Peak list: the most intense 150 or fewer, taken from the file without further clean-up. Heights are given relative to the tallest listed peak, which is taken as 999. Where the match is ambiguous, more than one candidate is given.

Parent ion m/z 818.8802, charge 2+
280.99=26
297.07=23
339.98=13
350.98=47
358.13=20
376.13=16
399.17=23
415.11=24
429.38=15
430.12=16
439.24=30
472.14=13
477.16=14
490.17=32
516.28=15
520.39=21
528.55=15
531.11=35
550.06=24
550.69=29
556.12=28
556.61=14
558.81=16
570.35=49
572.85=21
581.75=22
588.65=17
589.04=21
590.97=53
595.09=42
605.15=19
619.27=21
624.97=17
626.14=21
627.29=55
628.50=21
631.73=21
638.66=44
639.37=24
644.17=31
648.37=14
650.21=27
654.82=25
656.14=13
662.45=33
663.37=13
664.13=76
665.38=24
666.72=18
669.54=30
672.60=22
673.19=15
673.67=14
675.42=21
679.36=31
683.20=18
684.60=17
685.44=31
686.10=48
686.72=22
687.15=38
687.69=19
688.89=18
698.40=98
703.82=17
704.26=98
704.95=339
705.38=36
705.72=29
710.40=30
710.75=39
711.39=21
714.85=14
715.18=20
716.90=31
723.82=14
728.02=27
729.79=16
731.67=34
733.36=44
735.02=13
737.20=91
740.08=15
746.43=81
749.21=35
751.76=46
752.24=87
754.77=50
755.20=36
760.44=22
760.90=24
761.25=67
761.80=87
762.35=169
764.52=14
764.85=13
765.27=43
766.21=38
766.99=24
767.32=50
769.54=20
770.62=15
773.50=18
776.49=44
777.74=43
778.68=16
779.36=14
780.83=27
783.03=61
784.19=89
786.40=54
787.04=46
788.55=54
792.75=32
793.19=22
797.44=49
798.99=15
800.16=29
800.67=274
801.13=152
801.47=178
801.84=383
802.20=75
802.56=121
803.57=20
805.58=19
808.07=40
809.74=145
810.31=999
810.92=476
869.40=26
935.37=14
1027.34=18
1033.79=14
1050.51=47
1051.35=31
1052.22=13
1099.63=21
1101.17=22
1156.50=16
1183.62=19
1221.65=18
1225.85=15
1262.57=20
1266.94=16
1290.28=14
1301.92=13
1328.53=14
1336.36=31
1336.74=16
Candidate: QNVNMGSEINHEHK
Certainty: near certain, 99%
Chemical formula: C66H105N23O24S; Theoretical neutral mass: 1635.7424 Da; Mass error: +2.1 ppm; Explained intensity: 17%; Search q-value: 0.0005; Neutral mass: 1635.746 Da
Interpreted peaks: 810.31 [precursor-18(2+)], 627.29 [b(6)-17], 570.35 [b(5)-17], 1050.51 [y(9)], 1051.35 [y(9)+i], 644.17 [b(6)], 439.24 [b(4)-17]

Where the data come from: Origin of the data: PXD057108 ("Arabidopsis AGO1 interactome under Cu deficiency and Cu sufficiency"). Sample: Arabidopsis thaliana. Conditions of this sample: strain: Col-0; material: seedlings; time: 12 days growth; extract: Strep-Tactin affinity purification of TST-AGO1 complexes. Digest: trypsin. The spectra come from Orbitrap Fusion, and fragmentation was by CID. Low-resolution MS/MS; allow 0.5 m/z on fragment masses.